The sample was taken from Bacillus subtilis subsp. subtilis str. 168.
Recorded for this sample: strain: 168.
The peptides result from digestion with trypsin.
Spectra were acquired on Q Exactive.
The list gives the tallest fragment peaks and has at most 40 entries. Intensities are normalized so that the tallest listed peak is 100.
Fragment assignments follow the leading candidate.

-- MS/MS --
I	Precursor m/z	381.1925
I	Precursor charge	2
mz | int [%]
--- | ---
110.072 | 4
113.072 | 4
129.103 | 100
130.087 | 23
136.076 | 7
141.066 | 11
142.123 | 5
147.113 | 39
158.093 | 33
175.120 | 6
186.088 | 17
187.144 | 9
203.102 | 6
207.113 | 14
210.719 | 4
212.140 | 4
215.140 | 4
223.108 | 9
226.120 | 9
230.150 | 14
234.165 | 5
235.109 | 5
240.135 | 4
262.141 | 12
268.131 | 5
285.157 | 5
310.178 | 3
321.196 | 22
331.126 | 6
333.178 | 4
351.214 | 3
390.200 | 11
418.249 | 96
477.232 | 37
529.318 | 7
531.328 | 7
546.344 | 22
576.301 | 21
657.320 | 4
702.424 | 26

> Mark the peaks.
y1-H2O at 129.10 | y1 at 147.11 | y5 at 477.23 | a2 at 158.09 | y1-NH3 at 130.09 | y6 at 576.30 | b2 at 186.09 | y2 at 262.14 | y4 at 390.20 | int SGAD at 331.13 | b3 at 285.16 | b3-NH3 at 268.13 | y3 at 333.18

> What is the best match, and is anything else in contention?
NAVSGADK (very strong, 99%)